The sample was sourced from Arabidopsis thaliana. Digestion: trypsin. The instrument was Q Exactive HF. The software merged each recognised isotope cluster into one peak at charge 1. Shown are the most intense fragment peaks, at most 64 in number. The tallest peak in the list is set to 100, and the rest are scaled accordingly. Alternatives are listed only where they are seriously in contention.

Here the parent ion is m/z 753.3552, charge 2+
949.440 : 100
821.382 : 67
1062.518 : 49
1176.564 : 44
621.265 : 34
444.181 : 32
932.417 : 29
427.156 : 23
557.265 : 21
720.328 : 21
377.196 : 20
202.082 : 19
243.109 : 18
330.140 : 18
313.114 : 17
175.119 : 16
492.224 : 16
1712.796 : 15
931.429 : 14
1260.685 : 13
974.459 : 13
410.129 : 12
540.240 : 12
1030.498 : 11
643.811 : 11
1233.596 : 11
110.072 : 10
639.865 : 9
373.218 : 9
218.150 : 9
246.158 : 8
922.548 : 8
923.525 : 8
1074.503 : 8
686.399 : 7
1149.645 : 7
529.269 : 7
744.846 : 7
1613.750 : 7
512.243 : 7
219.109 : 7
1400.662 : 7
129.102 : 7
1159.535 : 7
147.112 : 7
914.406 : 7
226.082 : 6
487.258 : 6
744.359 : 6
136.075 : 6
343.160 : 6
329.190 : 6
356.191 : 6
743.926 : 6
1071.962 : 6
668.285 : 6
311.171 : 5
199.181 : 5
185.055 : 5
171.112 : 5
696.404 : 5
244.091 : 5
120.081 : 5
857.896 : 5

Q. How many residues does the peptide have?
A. The peptide has 13 residues.

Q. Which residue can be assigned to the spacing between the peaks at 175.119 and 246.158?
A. The residue matching the gap of 71.039 is alanine (A), residue mass 71.037.

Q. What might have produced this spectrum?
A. SNQNIQTVEDMAR (confidence 0.99)

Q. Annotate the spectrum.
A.
175.119  y1
185.055  b2-NH3
202.082  b2
243.109  int NQ
246.158  y2
313.114  b3-NH3
330.140  b3
356.191  int QNI
377.196  y3
427.156  b4-NH3
444.181  b4
492.224  y4
529.269  a5
540.240  b5-NH3
557.265  b5
621.265  y5
643.811  y11-H2O++
720.328  y6
744.359  parent-H2O++
744.846  parent-NH3++
821.382  y7
931.429  y8-H2O
932.417  y8-NH3
949.440  y8
1062.518  y9
1159.535  y10-NH3
1176.564  y10
1400.662  y12-H2O